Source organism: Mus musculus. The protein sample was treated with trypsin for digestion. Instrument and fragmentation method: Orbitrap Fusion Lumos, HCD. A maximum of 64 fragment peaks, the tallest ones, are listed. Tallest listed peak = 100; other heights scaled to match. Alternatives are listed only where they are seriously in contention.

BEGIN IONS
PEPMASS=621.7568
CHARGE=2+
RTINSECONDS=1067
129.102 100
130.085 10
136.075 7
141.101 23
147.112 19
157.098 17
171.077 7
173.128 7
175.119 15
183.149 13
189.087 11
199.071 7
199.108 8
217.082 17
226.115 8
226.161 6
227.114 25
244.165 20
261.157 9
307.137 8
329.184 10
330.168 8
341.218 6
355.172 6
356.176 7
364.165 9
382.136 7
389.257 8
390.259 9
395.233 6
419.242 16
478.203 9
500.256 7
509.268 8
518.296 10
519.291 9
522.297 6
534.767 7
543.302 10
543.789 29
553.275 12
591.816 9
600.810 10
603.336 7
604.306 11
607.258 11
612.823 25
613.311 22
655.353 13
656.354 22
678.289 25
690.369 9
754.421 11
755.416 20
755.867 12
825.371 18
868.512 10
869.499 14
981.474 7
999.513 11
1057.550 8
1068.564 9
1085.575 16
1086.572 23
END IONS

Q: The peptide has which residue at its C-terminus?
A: Lysine, K.

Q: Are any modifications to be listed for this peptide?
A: Yes, specifically carbamidomethylation on C10.

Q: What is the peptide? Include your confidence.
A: ESNSFAENGC[+57.0215]K, 0.99

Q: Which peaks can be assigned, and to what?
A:
129.102,y1-H2O
130.085,y1-NH3
147.112,y1
189.087,a2
199.071,b2-H2O
217.082,b2
364.165,y3
478.203,y4
607.258,y5
678.289,y6
825.371,y7

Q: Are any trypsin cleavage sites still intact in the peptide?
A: It has none.

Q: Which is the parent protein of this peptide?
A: Lathosterol oxidase (Sc5d, O88822), residues 276 to 286.